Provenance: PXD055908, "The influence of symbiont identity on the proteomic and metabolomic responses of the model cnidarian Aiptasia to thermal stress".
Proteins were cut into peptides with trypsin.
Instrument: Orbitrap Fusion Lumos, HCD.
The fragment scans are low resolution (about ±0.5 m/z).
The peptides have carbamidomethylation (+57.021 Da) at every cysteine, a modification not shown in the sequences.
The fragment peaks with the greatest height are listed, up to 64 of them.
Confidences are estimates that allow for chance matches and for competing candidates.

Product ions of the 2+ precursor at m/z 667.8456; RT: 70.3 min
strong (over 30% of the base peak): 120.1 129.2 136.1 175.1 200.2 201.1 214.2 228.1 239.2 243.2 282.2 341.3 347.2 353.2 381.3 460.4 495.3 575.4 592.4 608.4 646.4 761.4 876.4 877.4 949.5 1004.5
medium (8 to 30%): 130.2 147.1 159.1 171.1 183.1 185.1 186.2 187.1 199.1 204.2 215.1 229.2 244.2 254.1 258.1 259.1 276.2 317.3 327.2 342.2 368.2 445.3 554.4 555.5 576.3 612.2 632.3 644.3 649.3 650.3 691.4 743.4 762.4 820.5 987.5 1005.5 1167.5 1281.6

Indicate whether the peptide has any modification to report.
Yes (acetylation on the N-terminus).

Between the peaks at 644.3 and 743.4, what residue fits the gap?
The interval measures 99.1 and matches valine (V), residue mass 99.1.

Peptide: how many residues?
Length: 11 residues.

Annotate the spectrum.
{"y1 +K": 147.1, "y2 +G": 204.2, "y3 +I": 317.3, "y4 +Q": 445.3, "y5 +F": 592.4, "y6 +V": 691.4, "y7 +E": 820.5, "y8 +E": 949.5, "b5": 644.3, "b6 +V": 743.4, "y1-H2O": 129.2, "y2-NH3": 187.1, "b2-H2O": 239.2, "b3-H2O": 368.2, "imm(F)": 120.1}

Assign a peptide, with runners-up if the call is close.
  (+42.01)-TLEEEVFQIGK (prob. 0.99)